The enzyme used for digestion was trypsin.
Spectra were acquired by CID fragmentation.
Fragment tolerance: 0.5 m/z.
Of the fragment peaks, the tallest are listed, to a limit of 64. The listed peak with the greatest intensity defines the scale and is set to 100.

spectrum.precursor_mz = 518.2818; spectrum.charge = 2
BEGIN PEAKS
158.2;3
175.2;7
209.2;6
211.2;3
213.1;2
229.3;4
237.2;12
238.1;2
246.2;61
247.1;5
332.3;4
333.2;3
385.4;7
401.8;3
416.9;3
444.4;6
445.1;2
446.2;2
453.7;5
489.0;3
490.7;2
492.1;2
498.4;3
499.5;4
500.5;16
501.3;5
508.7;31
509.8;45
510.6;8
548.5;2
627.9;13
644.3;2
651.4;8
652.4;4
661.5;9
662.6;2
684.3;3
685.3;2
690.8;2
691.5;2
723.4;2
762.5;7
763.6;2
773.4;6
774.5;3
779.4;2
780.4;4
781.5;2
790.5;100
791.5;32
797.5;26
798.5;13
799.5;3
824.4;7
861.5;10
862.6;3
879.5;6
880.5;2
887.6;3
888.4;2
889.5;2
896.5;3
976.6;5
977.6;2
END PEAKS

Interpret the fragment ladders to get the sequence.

The 2+ precursor ion, m/z 518.2818, has neutral mass 1034.549 Da.

y-ion series, C-terminus onward, starting at 19.018 (water plus a proton):
y1 175.2: +156.2 = R
y2 246.2: +71.0 = A
y(n) 651.4: +405.2 = an unread stretch
y(n) 780.4: +129.0 = E
y(n) 879.5: +99.1 = V
From the last y ion to the intact peptide (MH+): 156.1 = R

Reading from the N-terminal end, the b series starts at a proton (1.007):
b(n) 385.4: +384.4 = an unread stretch
b(n) 548.5: +163.1 = Y
b(n) 661.5: +113.0 = L/I
b(n) 790.5: +129.0 = E
b(n) 861.5: +71.0 = A
From the final b ion to the full peptide (MH+, water subtracted): 156.0 = R

Calculated mass 1034.551 Da; matched peptide RVEYIEAR. Note that the steps do not separate L from I.

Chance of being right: 99%
What each peak is:
m/z 158.2: y1-NH3
m/z 175.2: y1
m/z 246.2: y2
m/z 385.4: b3
m/z 548.5: b4
m/z 651.4: y5
m/z 652.4: y5 13C
m/z 661.5: b5
m/z 662.6: b5 13C
m/z 773.4: b6-NH3
m/z 774.5: b6-NH3 13C
m/z 780.4: y6
m/z 781.5: y6 13C
m/z 790.5: b6
m/z 791.5: b6 13C
m/z 861.5: b7
m/z 879.5: y7
m/z 880.5: y7 13C